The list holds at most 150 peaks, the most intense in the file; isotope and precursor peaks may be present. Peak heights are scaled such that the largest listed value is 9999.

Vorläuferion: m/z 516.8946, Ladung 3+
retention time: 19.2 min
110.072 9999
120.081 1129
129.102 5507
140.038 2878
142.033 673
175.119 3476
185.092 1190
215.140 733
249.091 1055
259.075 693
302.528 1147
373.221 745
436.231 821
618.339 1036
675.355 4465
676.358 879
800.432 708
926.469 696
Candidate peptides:
- M(ox)ENMTNHGTGWVR | 50%
- MENM(ox)TNHGTGWVR | 40%
Localization is not certain.
Neutral mass: 1547.662 Da
Annotated peaks (first sequence): {"110.072": "imm H", "675.355": "y6", "175.119": "y1", "249.091": "a2", "618.339": "y5", "676.358": "y6+i", "926.469": "y8", "259.075": "b2-H2O"}

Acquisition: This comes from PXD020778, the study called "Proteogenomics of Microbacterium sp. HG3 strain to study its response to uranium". Species sampled: Microbacterium sp. Recorded for this sample: strain: HG3. Digestion of the proteins employed trypsin. The instrument was Q Exactive HF.